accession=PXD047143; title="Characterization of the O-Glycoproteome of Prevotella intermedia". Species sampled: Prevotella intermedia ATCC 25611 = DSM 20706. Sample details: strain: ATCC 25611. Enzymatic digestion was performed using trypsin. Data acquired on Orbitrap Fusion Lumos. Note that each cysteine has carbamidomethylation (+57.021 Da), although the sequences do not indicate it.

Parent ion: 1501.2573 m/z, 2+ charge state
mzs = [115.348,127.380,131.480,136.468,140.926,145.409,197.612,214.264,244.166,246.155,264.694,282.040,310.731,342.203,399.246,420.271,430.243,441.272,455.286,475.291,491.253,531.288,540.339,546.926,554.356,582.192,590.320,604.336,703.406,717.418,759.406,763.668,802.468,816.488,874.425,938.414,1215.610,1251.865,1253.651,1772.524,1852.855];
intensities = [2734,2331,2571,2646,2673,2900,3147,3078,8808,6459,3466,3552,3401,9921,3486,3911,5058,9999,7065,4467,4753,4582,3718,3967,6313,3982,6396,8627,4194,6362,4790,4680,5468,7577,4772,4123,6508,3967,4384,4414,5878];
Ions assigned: 244.17 -> y2, 342.20 -> b3, 430.24 -> y3, 441.27 -> int(IDLV), 455.29 -> b4, 475.29 -> int(LVYV), 491.25 -> int(DLVY), 554.36 -> b5, 717.42 -> b6, 759.41 -> y6, 816.49 -> b7, 874.43 -> y7, 1215.61 -> y11, 1852.86 -> y17
Peptide: IIDLVYVVYAGYAQSMGGNLDTDIWPK (confidence 90%)
Modified residues: none
Calculated monoisotopic mass: 3000.4943 Da
Cleavages seen: 11 of 26
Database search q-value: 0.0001
Residues the ladder does not order: I1-D3, V8-A10, G11-M16, G17-L20, T22-I24, P26-K27